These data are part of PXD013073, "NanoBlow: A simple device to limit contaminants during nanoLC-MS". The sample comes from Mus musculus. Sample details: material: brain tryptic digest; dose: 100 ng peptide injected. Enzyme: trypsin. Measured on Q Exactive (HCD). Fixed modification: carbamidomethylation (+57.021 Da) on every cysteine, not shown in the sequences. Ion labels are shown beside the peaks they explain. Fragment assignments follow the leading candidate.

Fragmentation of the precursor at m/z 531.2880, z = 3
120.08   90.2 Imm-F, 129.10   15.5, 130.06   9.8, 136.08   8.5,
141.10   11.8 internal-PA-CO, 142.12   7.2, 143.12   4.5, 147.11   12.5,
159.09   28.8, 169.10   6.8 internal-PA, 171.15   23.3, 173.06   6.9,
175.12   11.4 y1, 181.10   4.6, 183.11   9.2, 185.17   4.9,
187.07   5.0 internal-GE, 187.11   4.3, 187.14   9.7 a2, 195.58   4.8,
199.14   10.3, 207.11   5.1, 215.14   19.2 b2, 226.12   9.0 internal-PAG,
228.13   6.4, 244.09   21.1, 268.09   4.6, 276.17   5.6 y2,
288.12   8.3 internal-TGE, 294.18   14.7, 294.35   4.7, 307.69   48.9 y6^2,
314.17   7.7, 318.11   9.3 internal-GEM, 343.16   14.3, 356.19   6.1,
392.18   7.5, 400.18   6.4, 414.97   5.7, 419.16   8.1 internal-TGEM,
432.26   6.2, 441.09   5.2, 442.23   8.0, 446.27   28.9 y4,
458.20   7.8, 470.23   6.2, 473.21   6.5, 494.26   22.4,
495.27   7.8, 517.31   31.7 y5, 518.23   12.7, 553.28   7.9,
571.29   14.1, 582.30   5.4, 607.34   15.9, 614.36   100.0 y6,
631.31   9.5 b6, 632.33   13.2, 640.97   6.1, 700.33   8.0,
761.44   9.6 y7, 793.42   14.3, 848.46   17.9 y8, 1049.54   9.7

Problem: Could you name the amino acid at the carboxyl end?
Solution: R, that is, arginine.

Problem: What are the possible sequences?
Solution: ITGEMVLSFPAGITR
Posterior probability: 99%

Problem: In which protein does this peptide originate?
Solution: SH3-containing GRB2-like protein 3-interacting protein 1 (Sgip1, Q8VD37), residues 564 to 578.

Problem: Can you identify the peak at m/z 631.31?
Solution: The peak at m/z 631.31 belongs to b6, i.e. the first 6 residues (ITGEMV), charge 1+.

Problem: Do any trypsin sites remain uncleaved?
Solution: Count: 0.

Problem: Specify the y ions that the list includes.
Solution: y1, y2, y4, y5, y6, y7 and y8.